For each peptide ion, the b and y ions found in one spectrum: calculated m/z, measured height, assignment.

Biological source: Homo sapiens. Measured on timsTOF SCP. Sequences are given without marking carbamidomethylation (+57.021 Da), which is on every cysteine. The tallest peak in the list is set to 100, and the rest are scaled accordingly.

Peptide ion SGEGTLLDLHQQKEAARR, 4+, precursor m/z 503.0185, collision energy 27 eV
274.103	87 <b3>
429.749	85 <y7^2>
562.308	71 <y9^2>
602.337	44 <y5>
618.850	58 <y10^2>
676.363	100 <y11^2>
730.432	79 <y6>
732.905	86 <y12^2>
858.490	51 <y7>
1123.608	91 <y9>

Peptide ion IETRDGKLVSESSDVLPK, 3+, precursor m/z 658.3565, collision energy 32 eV
244.166	65 <y2>
357.250	25 <y3>
456.318	33 <y4>
457.259	60 <b8^2>
500.283	28 <b4>
506.793	100 <b9^2>
550.309	17 <b10^2>
658.346	57 <b12^2>
658.377	44 <y6>
679.880	50 <y13^2>
701.862	31 <b13^2>
745.409	28 <y7>
759.376	39 <b14^2>
800.426	35 <b7>
808.910	26 <b15^2>
865.452	59 <b16^2>
865.968	32 <y16^2>
874.452	31 <y8>
913.510	8 <b8>
930.489	73 <y17^2>
961.484	29 <y9>
1012.579	9 <b9>
1060.552	15 <y10>

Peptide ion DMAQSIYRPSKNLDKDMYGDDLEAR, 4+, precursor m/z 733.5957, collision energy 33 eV
246.156	45 <y2>
247.075	87 <b2>
318.112	30 <b3>
375.199	45 <y3>
388.183	100 <y7^2>
488.283	51 <y4>
533.202	30 <b5>
603.310	45 <y5>
656.796	77 <y11^2>
714.309	40 <y12^2>
718.337	55 <y6>
775.358	64 <y7>
827.872	46 <y14^2>
874.443	36 <b15^2>
938.421	38 <y8>
1069.462	29 <y9>
1184.489	19 <y10>